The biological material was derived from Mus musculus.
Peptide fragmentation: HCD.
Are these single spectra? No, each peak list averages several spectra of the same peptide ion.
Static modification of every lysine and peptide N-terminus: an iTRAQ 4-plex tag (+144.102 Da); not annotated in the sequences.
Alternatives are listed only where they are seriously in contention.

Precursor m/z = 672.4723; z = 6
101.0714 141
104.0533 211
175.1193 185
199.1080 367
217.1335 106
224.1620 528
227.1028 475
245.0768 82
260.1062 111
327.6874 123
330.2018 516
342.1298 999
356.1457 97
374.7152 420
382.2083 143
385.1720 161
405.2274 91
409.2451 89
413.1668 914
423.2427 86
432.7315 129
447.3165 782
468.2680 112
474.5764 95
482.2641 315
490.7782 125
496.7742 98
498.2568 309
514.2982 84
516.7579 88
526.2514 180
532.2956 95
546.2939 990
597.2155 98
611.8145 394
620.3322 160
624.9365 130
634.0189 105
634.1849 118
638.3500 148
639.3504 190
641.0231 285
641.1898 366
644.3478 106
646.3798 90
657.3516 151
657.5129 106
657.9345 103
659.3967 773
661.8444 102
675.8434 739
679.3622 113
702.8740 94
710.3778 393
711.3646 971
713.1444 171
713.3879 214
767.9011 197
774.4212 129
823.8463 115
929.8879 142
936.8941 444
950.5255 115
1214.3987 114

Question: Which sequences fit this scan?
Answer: M(ox)LPHAPGVQMQAIPEDAIPEES(ph)GDEDEEDPDKR - 99%

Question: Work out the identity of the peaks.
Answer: 175.1193 y1; 447.3165 y2; 224.1620 y2^2; 659.3967 y4; 330.2018 y4^2; 774.4212 y5; 516.7579 y7^2; 405.2274 b2; 710.3778 b5; 432.7315 b7^2; 482.2641 b8^2; 546.2939 b9^2; 611.8145 b10^2; 675.8434 b11^2; 711.3646 b12^2; 767.9011 b13^2; 823.8463 y13-H3PO4^2; 936.8941 y15-H3PO4^2; 646.3798 b5-CH4SO; 199.1080 internal PE-CO; 227.1028 internal PE; 245.0768 internal ED; 260.1062 internal QM; 342.1298 internal PED; 356.1457 internal PEE; 382.2083 internal PGVQ; 413.1668 internal PEDA; 526.2514 internal PEDAI; 101.0714 imm. Q; 104.0533 imm. M

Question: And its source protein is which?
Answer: Histone deacetylase 1 (Hdac1, O09106), residues 372 to 404.

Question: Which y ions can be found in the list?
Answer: y1, y2, y4, y5 and y7.

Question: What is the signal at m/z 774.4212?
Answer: The peak at m/z 774.4212 is y5: the last 5 residues (DPDKR), charge 1+.

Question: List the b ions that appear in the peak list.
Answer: b2, b5, b7, b8, b9, b10, b11, b12 and b13.